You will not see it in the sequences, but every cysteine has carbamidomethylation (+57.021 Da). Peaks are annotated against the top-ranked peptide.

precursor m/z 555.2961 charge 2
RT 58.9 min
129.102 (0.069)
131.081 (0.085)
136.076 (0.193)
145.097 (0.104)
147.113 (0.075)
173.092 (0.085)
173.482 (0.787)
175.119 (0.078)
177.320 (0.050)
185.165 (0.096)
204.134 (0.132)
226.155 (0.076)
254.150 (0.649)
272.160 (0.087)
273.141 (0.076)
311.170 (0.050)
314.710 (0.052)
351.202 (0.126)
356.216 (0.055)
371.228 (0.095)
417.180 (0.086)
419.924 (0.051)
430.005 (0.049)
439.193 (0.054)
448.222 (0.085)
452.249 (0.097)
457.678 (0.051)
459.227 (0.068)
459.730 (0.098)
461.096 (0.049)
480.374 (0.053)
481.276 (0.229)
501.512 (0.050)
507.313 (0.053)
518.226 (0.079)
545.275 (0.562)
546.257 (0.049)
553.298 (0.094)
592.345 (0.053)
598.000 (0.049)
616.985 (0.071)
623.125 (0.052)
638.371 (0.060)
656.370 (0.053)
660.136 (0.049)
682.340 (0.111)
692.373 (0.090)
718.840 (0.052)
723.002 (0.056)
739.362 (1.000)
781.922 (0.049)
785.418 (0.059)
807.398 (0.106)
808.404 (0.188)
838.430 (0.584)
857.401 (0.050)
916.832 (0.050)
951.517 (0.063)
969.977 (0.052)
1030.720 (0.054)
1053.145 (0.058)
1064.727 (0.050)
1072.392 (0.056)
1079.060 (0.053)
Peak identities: 147.113 y1 | 204.134 y2 | 351.202 y3 | 452.249 y4 | 553.298 y5 | 682.340 y6 | 739.362 y7 | 838.430 y8 | 951.517 y9 | 272.160 b3 | 371.228 b4 | 129.102 y1-H2O | 254.150 b3-H2O | 131.081 a2
ID: GTIVGETTFGK [confident]
Mods: none | Chemical formula: C49H80N12O17 | Matched intensity: 41% | Backbone bonds with an ion: 9 of 10 | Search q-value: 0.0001 | From protein: C-terminal processing peptidase (CHLRE_10g420550v5, A0A2K3D954)

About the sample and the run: The sample comes from Chlamydomonas reinhardtii. Sample details: material: soluble secretome of mating gametes; extract: SDS-PAGE gel slice, tryptic digest. The proteins underwent trypsin digestion. For these measurements the instrument was Orbitrap Fusion and fragmentation was done by HCD.